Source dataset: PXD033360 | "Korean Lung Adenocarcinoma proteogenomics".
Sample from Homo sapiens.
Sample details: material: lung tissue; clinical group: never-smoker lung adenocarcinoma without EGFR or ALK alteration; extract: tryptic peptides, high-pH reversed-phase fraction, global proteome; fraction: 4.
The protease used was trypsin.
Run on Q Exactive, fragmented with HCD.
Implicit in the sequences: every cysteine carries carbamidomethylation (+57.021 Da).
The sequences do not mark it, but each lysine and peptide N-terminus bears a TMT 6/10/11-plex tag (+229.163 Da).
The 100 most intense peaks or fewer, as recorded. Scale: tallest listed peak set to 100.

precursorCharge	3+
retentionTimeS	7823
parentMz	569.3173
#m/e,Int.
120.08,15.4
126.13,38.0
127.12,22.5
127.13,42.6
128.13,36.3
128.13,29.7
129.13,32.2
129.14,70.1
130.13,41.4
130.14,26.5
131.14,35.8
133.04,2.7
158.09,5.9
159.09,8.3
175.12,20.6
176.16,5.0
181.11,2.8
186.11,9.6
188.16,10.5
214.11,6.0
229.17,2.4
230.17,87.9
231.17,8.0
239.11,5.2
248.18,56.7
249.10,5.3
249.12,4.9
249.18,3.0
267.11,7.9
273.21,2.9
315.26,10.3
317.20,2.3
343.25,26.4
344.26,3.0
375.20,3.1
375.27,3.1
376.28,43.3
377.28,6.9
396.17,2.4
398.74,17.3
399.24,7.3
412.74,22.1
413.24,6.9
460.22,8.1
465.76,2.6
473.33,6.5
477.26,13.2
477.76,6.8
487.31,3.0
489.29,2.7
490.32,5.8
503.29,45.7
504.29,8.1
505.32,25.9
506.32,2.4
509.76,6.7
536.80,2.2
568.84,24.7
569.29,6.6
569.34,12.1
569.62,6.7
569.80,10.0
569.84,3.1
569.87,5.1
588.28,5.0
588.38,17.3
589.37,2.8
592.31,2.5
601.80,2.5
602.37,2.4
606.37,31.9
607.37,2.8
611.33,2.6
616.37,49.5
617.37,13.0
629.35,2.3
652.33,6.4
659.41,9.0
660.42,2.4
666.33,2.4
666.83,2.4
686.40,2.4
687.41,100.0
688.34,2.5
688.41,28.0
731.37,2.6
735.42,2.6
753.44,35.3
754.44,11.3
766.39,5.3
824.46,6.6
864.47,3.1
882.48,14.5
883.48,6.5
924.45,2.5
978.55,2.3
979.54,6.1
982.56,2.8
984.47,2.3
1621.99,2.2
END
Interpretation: ICLAHEFTEK
How sure: 0.99
Mods: only the fixed ones | Elemental formula: C71[13C]8H126N16[15N]2O21S | Mass error: +1.5 ppm | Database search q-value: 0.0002 | Organism: Homo sapiens | Measured neutral mass: 1704.930 Da | Residues whose order the peaks leave open: none
Ions assigned: 376.28 = y1 | 505.32 = y2 | 606.37 = y3 | 753.44 = y4 | 882.48 = y5 | 343.25 = b1 | 503.29 = b2 | 616.37 = b3 | 687.41 = b4 | 824.46 = b5 | 412.74 = b5^2 | 477.26 = b6^2 | 487.31 = y2-18 | 735.42 = y4-18 | 864.47 = y5-18 | 592.31 = b8-18^2 | 315.26 = a1 | 588.38 = a3 | 659.41 = a4 | 239.11 = int HE-28 | 249.10 = int HE-18 | 249.12 = int FT | 267.11 = int HE | 120.08 = imm. F | 133.04 = imm. C(cam) | 230.17 = whole tag | 126.13 = tag reporter | 127.12 = tag reporter | 127.13 = tag reporter | 128.13 = tag reporter | 128.13 = tag reporter | 129.13 = tag reporter | 129.14 = tag reporter | 130.13 = tag reporter | 130.14 = tag reporter | 131.14 = tag reporter | 231.17 = whole tag isotope | 344.26 = b1 isotope | 377.28 = y1 isotope | 413.24 = b5^2 isotope | 477.76 = b6^2 isotope | 504.29 = b2 isotope | 506.32 = y2 isotope | 607.37 = y3 isotope | 617.37 = b3 isotope | 660.42 = a4 isotope | 688.41 = b4 isotope | 754.44 = y4 isotope | 883.48 = y5 isotope